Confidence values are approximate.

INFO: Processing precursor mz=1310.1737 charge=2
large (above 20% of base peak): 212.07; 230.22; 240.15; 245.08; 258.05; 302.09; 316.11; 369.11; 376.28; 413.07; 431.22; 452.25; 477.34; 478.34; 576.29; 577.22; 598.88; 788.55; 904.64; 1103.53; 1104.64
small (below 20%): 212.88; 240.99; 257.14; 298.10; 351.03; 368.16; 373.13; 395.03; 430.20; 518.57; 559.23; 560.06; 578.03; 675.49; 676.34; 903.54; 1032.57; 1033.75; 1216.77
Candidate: [+229.1629]-NSELFDPFDLFDVRDFGK[+229.1629]
Posterior probability: 45%
Also possible: [+229.1629]-VTFNPDNDEQLTTSGSGHIK[+229.1629] selected as M+1 - 10%; something unlisted - 45%
Measured neutral mass: 2618.333 Da
Peak identities, taking the likeliest candidate: 376.28 y1, 431.22 b2, 316.11 a1, 1032.57 b7, 560.06 b3, 1033.75 b7+i

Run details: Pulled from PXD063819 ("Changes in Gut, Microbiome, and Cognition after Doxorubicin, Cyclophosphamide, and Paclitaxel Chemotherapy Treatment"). The analysed material came from Mus musculus. Digestion was done with trypsin. Measured on Orbitrap Eclipse. Fragment m/z values are accurate only to about 0.5.